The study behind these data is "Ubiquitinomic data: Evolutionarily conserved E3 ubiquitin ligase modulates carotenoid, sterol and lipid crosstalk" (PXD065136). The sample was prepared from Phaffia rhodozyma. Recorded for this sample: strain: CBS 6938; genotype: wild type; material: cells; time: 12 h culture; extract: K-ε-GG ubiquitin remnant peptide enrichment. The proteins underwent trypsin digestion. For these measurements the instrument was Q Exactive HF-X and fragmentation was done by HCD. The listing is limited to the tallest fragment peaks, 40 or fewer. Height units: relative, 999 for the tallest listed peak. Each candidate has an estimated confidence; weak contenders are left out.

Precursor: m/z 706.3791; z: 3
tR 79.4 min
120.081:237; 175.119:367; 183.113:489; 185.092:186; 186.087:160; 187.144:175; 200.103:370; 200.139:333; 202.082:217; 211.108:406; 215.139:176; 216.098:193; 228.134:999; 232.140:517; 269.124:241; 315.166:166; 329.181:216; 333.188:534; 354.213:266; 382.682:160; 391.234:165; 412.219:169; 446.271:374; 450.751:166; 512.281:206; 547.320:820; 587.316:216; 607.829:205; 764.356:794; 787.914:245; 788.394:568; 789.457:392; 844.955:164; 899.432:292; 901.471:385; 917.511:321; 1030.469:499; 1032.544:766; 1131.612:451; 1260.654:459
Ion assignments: 175.12 y1 +R; 232.14 y2 +G; 333.19 y3 +T; 446.27 y4 +L; 547.32 y5 +T; 789.46 y6 +K[GG]; 917.51 y7 +Q; 1032.54 y8 +D; 1131.61 y9 +V; 1260.65 y10 +E; 787.91 y13^2 +SNL; 228.13 b2 +LN; 329.18 b3 +T; 450.75 y7-17^2; 211.11 b2-17; 412.22 b4-18; 200.14 a2; 187.14 int. TL-28; 202.08 int. SN; 215.14 int. TL; 216.10 int. NT; 315.17 int. LSN
Top hit: LNTTLSNLEVDQK[GG]TLTGR
P(correct): 99%
Theoretical neutral mass: 2116.1124 Da
Explained intensity: 60%
Cleavages seen: 13 of 17
Protein: Valine--tRNA ligase, mitochondrial (A0A0F7SVW6)
Location: 300-317
Taxon: Phaffia rhodozyma